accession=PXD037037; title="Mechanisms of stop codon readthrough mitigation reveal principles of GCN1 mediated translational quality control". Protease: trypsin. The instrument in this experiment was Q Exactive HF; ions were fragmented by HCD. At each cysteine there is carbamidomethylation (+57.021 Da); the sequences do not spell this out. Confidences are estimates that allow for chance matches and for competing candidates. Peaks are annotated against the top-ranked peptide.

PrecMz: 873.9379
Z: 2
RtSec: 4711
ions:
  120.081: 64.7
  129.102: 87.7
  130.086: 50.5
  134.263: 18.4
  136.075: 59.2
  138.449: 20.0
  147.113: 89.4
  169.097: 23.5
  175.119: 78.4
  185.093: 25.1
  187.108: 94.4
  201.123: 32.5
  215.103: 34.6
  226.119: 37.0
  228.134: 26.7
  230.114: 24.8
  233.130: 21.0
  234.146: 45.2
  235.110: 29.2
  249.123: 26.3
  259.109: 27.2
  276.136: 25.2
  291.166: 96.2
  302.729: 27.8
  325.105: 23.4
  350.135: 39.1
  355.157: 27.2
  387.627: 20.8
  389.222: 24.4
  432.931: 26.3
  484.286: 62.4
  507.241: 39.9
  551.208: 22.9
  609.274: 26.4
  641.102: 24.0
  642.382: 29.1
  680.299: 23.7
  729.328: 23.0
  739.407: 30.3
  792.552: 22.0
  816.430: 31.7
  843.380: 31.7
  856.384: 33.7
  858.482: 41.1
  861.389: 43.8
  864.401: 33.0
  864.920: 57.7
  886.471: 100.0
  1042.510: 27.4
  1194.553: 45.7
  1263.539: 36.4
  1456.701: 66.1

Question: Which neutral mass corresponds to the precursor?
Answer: 1745.861 Da, from (m/z − 1.00728) × 2.

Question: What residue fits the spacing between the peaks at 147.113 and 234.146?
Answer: The residue matching the gap of 87.033 is serine (S), residue mass 87.032.

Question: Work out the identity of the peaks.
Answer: {"y1": 147.113, "y2": 234.146, "y3": 291.166, "y5": 507.241, "y8": 861.389, "y15²⁺": 816.430, "b2": 215.103, "b4": 484.286, "b7": 739.407, "b8": 886.471, "b13": 1456.701, "y1-H2O": 129.102, "y1-NH3": 130.086, "y8-H2O": 843.380, "a2": 187.108, "a8": 858.482, "precursor-H2O²⁺": 864.920, "int. PS": 185.093, "int. PQ": 226.119, "immonium F": 120.081}

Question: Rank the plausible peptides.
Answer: DVLRPSAFPQETDGSK (confidence 0.99)